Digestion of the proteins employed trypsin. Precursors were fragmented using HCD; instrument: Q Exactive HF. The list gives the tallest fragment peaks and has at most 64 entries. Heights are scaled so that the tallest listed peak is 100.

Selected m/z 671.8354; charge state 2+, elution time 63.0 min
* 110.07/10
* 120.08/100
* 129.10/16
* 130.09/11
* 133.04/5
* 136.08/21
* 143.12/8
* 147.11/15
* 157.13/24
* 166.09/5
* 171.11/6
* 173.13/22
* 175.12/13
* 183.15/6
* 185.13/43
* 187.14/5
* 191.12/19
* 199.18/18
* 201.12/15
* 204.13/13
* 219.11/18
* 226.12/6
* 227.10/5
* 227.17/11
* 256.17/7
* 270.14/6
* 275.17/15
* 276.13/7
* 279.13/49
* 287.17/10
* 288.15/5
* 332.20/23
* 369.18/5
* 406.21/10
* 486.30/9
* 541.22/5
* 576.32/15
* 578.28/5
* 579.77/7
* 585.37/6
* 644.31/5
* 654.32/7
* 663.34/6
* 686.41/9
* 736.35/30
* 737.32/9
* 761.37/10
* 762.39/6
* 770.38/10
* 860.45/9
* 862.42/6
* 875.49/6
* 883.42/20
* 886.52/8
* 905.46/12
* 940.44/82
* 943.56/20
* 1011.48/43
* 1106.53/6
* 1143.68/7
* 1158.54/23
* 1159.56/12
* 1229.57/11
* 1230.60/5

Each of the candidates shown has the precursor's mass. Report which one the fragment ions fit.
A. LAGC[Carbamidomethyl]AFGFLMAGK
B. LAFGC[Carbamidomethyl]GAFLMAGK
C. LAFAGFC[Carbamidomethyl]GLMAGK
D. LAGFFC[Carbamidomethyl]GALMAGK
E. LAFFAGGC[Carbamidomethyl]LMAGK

C, that is, LAFAGFC[Carbamidomethyl]GLMAGK.

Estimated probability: 99%
Marked peaks:
imm(F)	120.08
y1-H2O	129.10
y1-NH3	130.09
imm(C(cam))	133.04
int GL-CO	143.12
y1	147.11
a2	157.13
int GL	171.11
b2	185.13
int AF-CO	191.12
y2	204.13
int AF	219.11
y3	275.17
int FAG	276.13
b3	332.20
y4	406.21
y6	576.32
y11++	579.77
y7	736.35
y8	883.42
y9	940.44
y10	1011.48
y11	1158.54
y12	1229.57